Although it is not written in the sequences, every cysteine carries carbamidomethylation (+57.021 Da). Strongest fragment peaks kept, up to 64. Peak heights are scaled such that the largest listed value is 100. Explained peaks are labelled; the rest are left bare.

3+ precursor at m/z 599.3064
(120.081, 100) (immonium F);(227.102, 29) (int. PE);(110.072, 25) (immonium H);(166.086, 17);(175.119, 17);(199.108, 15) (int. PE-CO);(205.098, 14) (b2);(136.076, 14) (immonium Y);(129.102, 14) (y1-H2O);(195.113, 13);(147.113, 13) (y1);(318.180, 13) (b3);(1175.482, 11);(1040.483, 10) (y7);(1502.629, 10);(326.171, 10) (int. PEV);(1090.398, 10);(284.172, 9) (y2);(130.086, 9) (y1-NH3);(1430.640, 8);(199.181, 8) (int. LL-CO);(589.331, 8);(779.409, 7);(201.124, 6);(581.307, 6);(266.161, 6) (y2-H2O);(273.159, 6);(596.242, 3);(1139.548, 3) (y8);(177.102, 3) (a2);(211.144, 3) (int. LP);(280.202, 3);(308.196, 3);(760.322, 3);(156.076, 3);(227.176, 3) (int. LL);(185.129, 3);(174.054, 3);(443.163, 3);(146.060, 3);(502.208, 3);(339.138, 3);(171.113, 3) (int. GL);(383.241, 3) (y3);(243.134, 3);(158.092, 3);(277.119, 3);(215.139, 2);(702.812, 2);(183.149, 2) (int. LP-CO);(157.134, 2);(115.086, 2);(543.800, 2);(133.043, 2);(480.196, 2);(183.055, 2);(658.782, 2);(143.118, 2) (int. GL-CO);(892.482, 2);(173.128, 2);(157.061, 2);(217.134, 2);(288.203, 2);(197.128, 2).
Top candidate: FGLLPEVFW(+31.99)YEVHK
Est. probability: 0.85
Alternative assignments: none of these (prob. 0.15)
PTMs: dioxidation on W9; Formula: C89H122N18O22; Error: -0.4 ppm; Intensity explained: 62%; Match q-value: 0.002; Measured neutral mass: 1794.897 Da; Stretches of unproven order: F1-G2, L4-E6, F8-E11

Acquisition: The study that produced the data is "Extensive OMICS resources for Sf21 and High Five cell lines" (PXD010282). The study covers Spodoptera frugiperda and Trichoplusia ni. Conditions of this sample: strain: Sf21; material: cells; extract: tryptic peptides, high pH reversed-phase prefractionated; method: MaxQuant Andromeda peak list, HCD FTMS. enzyme=trypsin. Where isotope peaks gave a fragment's charge, it was converted to its singly charged m/z.